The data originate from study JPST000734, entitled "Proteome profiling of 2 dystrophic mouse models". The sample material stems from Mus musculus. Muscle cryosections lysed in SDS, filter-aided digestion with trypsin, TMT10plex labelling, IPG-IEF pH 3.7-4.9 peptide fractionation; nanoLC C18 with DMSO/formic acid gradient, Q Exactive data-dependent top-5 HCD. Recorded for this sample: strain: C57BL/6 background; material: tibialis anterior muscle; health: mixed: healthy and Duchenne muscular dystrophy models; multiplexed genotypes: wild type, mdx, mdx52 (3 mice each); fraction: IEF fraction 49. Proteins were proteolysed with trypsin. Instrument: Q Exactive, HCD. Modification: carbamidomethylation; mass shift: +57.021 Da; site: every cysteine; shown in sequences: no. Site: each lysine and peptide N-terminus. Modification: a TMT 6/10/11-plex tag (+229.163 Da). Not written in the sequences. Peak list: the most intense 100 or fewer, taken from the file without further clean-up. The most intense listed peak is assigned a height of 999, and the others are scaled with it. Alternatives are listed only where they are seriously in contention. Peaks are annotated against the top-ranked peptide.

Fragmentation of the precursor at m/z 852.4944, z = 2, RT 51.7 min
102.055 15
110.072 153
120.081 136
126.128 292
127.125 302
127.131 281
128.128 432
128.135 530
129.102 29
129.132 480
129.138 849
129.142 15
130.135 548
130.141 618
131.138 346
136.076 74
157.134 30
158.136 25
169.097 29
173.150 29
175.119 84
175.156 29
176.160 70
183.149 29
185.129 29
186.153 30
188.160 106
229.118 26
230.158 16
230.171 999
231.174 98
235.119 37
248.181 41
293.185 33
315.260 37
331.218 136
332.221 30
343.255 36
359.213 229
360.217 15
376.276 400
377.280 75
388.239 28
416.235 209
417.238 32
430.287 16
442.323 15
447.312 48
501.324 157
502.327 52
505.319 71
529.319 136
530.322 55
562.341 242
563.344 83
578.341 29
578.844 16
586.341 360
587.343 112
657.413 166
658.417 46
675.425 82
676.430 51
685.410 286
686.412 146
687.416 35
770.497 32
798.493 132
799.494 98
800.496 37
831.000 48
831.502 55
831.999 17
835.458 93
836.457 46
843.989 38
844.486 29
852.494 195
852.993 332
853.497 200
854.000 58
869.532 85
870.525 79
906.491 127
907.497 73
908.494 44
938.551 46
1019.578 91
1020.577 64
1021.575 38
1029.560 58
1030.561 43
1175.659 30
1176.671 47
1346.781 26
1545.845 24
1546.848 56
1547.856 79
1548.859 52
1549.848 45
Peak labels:
102.055  imm. E
126.128  reporter
127.125  reporter
127.131  reporter
128.128  reporter
128.135  reporter
129.132  reporter
129.138  reporter
129.142  reporter
130.135  reporter
130.141  reporter
131.138  reporter
157.134  internal IA-CO
185.129  internal IA
230.171  intact tag
231.174  intact tag M+1
331.218  a1
332.221  a1 M+1
359.213  b1
360.217  b1 M+1
376.276  y1
377.280  y1 M+1
388.239  a2
416.235  b2
417.238  b2 M+1
501.324  a3
502.327  a3 M+1
505.319  y2
529.319  b3
530.322  b3 M+1
562.341  y3
563.344  y3 M+1
586.341  b4
587.343  b4 M+1
657.413  y4-H2O
658.417  y4-H2O M+1
675.425  y4
676.430  y4 M+1
685.410  b5
686.412  b5 M+1
687.416  b5 M+2
770.497  a6
798.493  b6
799.494  b6 M+1
800.496  b6 M+2
835.458  y5
836.457  y5 M+1
852.494  prec 2+
852.993  prec 2+ M+1
853.497  prec 2+ M+2
854.000  prec 2+ M+3
869.532  b7
906.491  y6
907.497  y6 M+1
908.494  y6 M+2
1019.578  y7
1020.577  y7 M+1
1021.575  y7 M+2
1029.560  b8
1030.561  b8 M+1
1175.659  y9
What it could be: {"EGLGVIACIGEK": "99%"}
PTMs: only the fixed ones
Elemental formula: C69[13C]8H132N16[15N]2O22S
Calculated mass: 1702.9693 Da
Error: +2.9 ppm
Cleavages seen: 11 of 11
From protein: Triosephosphate isomerase (Tpi1, P17751)
Taxon: Mus musculus
Neutral mass: 1702.974 Da
Order not fixed by the main ion series: none